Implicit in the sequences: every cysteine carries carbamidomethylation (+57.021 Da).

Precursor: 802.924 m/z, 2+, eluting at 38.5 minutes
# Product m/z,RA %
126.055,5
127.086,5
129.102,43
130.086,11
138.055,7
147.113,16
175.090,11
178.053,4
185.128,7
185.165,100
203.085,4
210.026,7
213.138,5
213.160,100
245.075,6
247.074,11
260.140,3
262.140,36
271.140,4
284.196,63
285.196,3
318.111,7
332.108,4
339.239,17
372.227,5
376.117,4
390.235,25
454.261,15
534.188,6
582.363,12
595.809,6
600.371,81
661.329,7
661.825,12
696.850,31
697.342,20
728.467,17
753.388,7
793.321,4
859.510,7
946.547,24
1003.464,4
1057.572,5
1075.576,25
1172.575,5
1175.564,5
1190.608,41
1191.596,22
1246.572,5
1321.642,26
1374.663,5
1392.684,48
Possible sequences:
1. VLAMDESMKPIKDK: 0.99
Monoisotopic mass: 1603.8314 Da
Share of listed intensity explained: 85%
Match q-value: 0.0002
Measured neutral mass: 1603.833 Da
Stretches of unproven order: P10-I11
What each peak is:
  129.102 y1-18
  130.086 y1-17
  147.113 y1
  175.090 int(AM-28)
  185.128 int(LA)
  185.165 a2
  203.085 int(AM)
  213.160 b2
  245.075 int(DE)
  247.074 int(MD)
  260.140 int(MK)
  262.140 y2
  284.196 b3
  318.111 int(AMD)
  332.108 int(DES)
  339.239 int(KPI)
  372.227 y3-18
  376.117 int(MDE)
  390.235 y3
  582.363 y5-18
  595.809 y10^2+
  600.371 y5
  661.329 y11^2+
  696.850 y12^2+
  728.467 y6
  753.388 y13^2+
  859.510 y7
  946.547 y8
  1057.572 y9-18
  1075.576 y9
  1190.608 y10
  1321.642 y11
  1374.663 y12-18
  1392.684 y12

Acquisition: The sample originates from Dreissena polymorpha. The digesting enzyme was trypsin. Acquisition was done on Q Exactive HF.